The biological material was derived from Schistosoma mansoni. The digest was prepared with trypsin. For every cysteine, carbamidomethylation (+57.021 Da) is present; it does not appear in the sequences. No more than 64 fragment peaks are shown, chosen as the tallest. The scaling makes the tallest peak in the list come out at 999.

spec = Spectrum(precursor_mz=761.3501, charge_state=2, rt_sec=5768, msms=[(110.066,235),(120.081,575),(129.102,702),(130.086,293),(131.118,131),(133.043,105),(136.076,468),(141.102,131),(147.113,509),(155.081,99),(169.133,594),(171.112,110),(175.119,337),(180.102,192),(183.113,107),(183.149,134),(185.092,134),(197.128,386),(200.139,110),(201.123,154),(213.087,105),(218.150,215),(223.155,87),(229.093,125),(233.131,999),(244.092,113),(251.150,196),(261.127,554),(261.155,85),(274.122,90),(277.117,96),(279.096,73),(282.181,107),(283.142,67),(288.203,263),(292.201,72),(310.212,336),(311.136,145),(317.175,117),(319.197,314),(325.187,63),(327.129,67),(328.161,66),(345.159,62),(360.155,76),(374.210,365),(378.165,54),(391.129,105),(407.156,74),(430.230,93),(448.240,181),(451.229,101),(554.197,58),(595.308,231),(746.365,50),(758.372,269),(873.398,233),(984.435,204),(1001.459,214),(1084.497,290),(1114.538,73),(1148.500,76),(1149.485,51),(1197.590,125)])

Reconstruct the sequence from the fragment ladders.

The neutral mass of the precursor (m/z 761.3501, 2+) is 1520.686 Da.

y ladder as read from the C-terminus, with water plus a proton (19.018) as the base:
y1 147.113: +128.095 = K
y2 218.150: +71.037 = A
y3 319.197: +101.047 = T
y4 448.240: +129.043 = E
y5 595.308: +147.068 = F
y6 758.372: +163.064 = Y
y7 873.398: +115.026 = D
y8 1001.459: +128.061 = Q
y9 1148.500: +147.041 = M(+15.99)
The last y ion falls 373.19 short of MH+, which corresponds to a gap (residues unknown)

Here is the b series, read from the N-terminus and starting from a proton (1.007):
b2 261.127: +260.120 = a gap consistent with L/I + M(+15.99), or P + Y
b3 374.210: +113.083 = L/I

That gives <gap 260.120>LM[Oxidation]QDYFETAK; these steps do not settle the rest. Read L as L or I.

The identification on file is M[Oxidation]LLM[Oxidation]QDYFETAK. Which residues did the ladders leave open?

260.120 = M[Oxidation]L (calculated 260.119)
The whole peptide comes to 1520.689 Da, against 1520.686 measured.

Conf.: high
Interpreted peaks:
* 120.081 = imm F
* 129.102 = y_1-H2O
* 130.086 = y_1-NH3
* 136.076 = imm Y
* 147.113 = y_1
* 197.128 = b_2-CH4SO
* 200.139 = y_2-H2O
* 201.123 = y_2-NH3
* 218.150 = y_2
* 233.131 = a_2
* 244.092 = int(QD)
* 261.127 = b_2
* 277.117 = int(FE)
* 279.096 = int(DY)
* 283.142 = int(YF-CO)
* 310.212 = b_3-CH4SO
* 311.136 = int(YF)
* 319.197 = y_3
* 360.155 = int(FET-H2O)
* 374.210 = b_3
* 378.165 = int(FET)
* 391.129 = int(M[Oxidation]QD)
* 407.156 = int(QDY)
* 430.230 = y_4-H2O
* 448.240 = y_4
* 595.308 = y_5
* 758.372 = y_6
* 873.398 = y_7
* 984.435 = y_8-NH3
* 1001.459 = y_8
* 1084.497 = y_9-CH4SO
* 1148.500 = y_9